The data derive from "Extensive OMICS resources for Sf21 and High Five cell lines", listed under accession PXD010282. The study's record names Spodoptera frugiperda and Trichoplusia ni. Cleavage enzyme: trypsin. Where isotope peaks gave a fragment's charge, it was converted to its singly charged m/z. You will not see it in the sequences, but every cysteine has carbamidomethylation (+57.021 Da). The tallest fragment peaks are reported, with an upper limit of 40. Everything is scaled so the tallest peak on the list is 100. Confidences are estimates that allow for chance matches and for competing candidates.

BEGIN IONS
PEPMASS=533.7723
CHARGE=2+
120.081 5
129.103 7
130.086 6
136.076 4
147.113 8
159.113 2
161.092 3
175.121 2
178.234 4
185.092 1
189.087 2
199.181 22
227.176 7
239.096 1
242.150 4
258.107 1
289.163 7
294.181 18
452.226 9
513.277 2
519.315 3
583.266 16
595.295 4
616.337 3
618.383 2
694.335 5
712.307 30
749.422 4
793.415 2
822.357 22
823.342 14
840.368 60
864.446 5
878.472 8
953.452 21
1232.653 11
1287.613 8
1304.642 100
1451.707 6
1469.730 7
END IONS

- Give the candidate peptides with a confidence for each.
  - ILQEMYNR (confidence 0.99)

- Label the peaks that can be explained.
  840.37: y6
712.31: y5
199.18: a2
822.36: y6-H2O
953.45: y7
583.27: y4
823.34: y6-NH3
452.23: y3
227.18: b2
289.16: y2
242.15: LQ internal
136.08: imm. Y
175.12: y1
258.11: QE internal

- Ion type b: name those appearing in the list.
  b2.

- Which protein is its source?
  DDB1- and CUL4-associated factor 10 isoform X1 (LOC113505022, A0A7E5WRD4, Trichoplusia ni), residues 420 to 427.

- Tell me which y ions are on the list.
  y1, y2, y3, y4, y5, y6 and y7.

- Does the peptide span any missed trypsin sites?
  No site was missed.